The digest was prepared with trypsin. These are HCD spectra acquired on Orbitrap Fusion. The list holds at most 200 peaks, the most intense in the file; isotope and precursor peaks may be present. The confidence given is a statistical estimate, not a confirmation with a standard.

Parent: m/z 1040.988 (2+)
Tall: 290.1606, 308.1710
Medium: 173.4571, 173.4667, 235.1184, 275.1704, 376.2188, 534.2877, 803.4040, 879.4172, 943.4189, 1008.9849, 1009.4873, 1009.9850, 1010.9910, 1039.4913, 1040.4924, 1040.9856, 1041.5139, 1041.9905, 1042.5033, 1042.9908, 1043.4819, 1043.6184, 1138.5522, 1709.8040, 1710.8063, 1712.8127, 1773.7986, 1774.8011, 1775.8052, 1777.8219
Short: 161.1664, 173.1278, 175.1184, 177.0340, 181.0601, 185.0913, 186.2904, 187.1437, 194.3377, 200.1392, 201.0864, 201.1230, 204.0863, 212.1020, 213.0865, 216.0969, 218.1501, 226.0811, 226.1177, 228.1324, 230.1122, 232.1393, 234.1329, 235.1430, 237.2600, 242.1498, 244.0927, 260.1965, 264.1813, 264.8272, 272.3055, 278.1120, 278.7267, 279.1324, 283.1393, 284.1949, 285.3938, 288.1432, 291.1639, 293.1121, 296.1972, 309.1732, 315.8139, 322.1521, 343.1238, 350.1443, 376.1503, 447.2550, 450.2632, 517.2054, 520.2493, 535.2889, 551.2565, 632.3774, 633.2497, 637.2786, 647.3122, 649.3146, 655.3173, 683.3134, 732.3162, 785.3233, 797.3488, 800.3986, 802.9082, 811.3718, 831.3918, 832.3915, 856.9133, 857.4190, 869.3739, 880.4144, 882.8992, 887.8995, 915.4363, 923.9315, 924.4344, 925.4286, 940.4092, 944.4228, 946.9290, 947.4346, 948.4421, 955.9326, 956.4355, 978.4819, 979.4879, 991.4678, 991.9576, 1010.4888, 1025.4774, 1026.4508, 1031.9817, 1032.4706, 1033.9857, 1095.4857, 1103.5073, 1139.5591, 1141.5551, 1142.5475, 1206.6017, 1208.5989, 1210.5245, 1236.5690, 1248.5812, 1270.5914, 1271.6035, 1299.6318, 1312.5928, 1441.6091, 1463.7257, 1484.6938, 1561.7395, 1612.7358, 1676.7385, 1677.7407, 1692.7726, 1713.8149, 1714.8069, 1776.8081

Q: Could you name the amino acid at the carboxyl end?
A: Lysine (K)

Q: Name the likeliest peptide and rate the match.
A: GIHPDYQEVVFM[Oxidation]DSATGAK
Chance of being right: 99%
Also possible: -

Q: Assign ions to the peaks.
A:
m/z 185.0913: int(PD-CO)
m/z 200.1392: y2-H2O
m/z 201.1230: y2-NH3
m/z 212.1020: int(ATG-H2O)
m/z 213.0865: int(PD)
m/z 218.1501: y2
m/z 230.1122: int(ATG)
m/z 235.1184: int(HP)
m/z 275.1704: y3
m/z 290.1606: b3-H2O
m/z 291.1639: b3-H2O 13C
m/z 308.1710: b3
m/z 309.1732: b3 13C
m/z 350.1443: int(HPD)
m/z 376.1503: int(PDY)
m/z 376.2188: y4
m/z 447.2550: y5
m/z 520.2493: b5
m/z 534.2877: y6
m/z 535.2889: y6 13C
m/z 633.2497: int(PDYQE)
m/z 649.3146: y7
m/z 655.3173: a6
m/z 683.3134: b6
m/z 732.3162: int(PDYQEV)
m/z 811.3718: b7
m/z 879.4172: y9-CH4SO
m/z 880.4144: y9-CH4SO 13C
m/z 923.9315: y17-CH4SO++
m/z 924.4344: y17-CH4SO++ 13C
m/z 940.4092: b8
m/z 943.4189: y9
m/z 944.4228: y9 13C
m/z 946.9290: y17-H2O++
m/z 947.4346: y17-H2O++ 13C
m/z 955.9326: y17++
m/z 956.4355: y17++ 13C
m/z 978.4819: y10-CH4SO
m/z 979.4879: y10-CH4SO 13C
m/z 1008.9849: p-CH4SO++
m/z 1009.4873: p-CH4SO++ 13C
m/z 1009.9850: p-CH4SO++ 13C2
m/z 1010.4888: p-CH4SO++ 13C3
m/z 1031.9817: p-H2O++
m/z 1032.4706: p-NH3++
m/z 1040.9856: p++
m/z 1138.5522: b10
m/z 1139.5591: b10 13C
m/z 1141.5551: y11
m/z 1206.6017: y12-CH4SO
m/z 1270.5914: y12
m/z 1271.6035: y12 13C
m/z 1676.7385: y15
m/z 1677.7407: y15 13C
m/z 1709.8040: y16-CH4SO
m/z 1710.8063: y16-CH4SO 13C
m/z 1773.7986: y16
m/z 1774.8011: y16 13C
m/z 1775.8052: y16 13C2
m/z 1776.8081: y16 13C3